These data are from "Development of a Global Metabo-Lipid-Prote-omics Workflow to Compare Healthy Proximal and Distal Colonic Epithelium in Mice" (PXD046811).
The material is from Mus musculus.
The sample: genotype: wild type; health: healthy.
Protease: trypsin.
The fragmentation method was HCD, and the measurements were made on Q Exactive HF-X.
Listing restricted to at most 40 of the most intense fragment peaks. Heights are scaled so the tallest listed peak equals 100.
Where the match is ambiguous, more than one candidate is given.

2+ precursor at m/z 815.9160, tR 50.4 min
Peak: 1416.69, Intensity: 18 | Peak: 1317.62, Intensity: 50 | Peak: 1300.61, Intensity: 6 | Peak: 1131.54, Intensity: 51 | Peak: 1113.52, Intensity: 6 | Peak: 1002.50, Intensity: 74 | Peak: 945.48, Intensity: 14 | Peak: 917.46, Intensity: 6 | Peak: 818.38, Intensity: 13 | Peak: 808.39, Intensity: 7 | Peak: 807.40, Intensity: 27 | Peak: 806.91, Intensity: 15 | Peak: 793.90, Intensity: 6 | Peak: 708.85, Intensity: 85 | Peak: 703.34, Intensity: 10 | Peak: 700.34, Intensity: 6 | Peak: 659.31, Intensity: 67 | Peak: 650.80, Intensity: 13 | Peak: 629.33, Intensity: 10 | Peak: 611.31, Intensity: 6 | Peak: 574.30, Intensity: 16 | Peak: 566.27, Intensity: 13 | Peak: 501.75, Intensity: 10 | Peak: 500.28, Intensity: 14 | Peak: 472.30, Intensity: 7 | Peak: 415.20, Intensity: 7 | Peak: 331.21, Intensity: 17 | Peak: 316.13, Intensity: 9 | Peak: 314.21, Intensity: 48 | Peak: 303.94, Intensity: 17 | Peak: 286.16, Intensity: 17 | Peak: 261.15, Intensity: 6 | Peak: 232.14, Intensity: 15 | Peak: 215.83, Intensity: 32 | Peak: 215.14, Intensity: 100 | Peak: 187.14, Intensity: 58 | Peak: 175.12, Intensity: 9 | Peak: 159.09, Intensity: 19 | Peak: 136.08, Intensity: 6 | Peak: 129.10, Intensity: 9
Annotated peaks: y1 175.12 | y2 232.14 | y3 331.21 | y5 574.30 | y6 703.34 | y8 945.48 | y9 1002.50 | y9++ 501.75 | y10 1131.54 | y10++ 566.27 | y11 1317.62 | y11++ 659.31 | y12 1416.69 | y12++ 708.85 | b2 215.14 | b3 314.21 | b4 500.28 | b5 629.33 | b11 1300.61 | b12++ 700.34 | y10-H2O 1113.52 | b5-H2O 611.31 | a2 187.14 | parent-H2O++ 806.91 | parent-NH3++ 807.40 | internal VW 286.16 | internal WE 316.13 | internal VWE 415.20 | Imm-W 159.09
Assignment: TIVWEGKNENEVGR (confidence 0.99)
Molecular formula: C70H111N21O24 | Monoisotopic mass: 1629.8111 Da | Precursor error: +3.9 ppm | Share of listed intensity explained: 87% | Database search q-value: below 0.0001 | Species: Mus musculus | Observed mass: 1629.817 Da | Residues whose order the peaks leave open: T1-I2, K7-N8, N10-E11